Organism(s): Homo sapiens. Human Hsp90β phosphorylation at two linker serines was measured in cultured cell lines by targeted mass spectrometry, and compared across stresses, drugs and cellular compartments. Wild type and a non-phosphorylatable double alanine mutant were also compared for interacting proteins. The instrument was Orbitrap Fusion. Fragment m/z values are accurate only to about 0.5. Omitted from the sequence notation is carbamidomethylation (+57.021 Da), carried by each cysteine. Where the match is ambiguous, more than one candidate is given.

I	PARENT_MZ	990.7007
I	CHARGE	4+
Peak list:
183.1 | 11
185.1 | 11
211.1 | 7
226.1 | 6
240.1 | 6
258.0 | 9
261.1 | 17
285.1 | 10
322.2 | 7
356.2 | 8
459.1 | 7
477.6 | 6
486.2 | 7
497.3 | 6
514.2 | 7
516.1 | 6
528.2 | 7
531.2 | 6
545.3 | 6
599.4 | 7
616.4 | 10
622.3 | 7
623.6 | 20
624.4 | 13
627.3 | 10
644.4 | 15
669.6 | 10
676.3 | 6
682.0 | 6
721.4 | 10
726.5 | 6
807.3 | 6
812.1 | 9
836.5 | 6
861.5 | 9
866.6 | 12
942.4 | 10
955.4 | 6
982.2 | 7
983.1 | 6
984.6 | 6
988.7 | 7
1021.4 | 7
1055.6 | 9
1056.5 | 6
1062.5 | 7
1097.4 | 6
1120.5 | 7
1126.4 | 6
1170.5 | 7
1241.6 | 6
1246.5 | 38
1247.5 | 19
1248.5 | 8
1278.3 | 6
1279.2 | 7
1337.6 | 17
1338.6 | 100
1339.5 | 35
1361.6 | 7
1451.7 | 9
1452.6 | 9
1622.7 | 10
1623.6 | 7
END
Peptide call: unidentified
Neutral mass: 3958.774 Da